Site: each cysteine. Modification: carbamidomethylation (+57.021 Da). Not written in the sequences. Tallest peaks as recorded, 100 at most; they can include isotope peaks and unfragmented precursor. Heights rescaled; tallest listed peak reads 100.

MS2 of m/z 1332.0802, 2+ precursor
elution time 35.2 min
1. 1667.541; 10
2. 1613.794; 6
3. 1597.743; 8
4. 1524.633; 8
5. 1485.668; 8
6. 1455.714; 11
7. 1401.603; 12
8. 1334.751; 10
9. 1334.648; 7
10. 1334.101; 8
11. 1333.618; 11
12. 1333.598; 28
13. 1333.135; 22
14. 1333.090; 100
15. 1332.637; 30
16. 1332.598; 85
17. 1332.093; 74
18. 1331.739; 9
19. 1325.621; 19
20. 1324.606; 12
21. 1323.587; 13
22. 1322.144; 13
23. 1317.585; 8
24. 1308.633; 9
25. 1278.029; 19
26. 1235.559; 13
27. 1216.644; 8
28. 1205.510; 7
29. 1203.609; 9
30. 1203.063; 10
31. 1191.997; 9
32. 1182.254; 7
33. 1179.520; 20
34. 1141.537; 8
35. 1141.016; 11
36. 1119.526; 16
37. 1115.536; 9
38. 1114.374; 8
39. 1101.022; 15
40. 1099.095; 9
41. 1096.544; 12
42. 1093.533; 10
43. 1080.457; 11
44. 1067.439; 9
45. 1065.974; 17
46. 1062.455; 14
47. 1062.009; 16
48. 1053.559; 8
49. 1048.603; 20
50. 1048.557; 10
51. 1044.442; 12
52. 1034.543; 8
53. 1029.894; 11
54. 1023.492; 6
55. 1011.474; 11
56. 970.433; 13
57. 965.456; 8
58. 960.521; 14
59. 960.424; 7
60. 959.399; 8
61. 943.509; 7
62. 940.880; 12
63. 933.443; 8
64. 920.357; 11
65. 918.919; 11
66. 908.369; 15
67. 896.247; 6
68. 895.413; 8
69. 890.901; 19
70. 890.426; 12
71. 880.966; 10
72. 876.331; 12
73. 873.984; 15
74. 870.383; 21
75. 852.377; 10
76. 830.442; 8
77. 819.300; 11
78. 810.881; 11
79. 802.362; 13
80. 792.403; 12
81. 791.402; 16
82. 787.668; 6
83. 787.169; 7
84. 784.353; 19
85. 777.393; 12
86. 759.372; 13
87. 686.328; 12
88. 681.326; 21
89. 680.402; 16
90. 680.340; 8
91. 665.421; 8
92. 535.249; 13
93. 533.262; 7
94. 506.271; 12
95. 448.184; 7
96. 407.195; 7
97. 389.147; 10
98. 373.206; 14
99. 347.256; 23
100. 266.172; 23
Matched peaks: 407.195 -> y3 +MEK | 908.369 -> y8 | 1179.520 -> y11 +ISA | 1065.974 -> y19^2 | 533.262 -> b4 | 680.340 -> b5 +F | 777.393 -> b6 +P | 1141.537 -> b9 +SNY | 1597.743 -> b13 | 759.372 -> b6-18 | 1323.587 -> prec-17^2 | 1332.093 -> prec^2 | 1332.598 -> prec^2 isotope | 1333.090 -> prec^2 2nd isotope | 1333.598 -> prec^2 3rd isotope
Peptide: IQQYFPSNYVEDISAGDAEEMEK 90%
PTMs: none | Mass error: -10.7 ppm | Bond coverage: 8 of 22 | Protein match: 1-phosphatidylinositol 4,5-bisphosphate phosphodiesterase gamma-2 (Plcg2, Q8CIH5) | Residues the ladder does not order: I1-Y4, S7-Y9, V10-D12, S14-A15, G16-E20, M21-K23

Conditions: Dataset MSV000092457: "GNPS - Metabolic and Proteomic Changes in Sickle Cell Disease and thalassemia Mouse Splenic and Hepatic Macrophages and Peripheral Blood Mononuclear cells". The analysed material came from Mus musculus. The sample: material: spleen macrophages; health: beta-thalassemia; genotype: Hbbth3/+ (heterozygous beta1/beta2 globin deletion). Digested with trypsin. Acquisition was done on timsTOF Pro 2.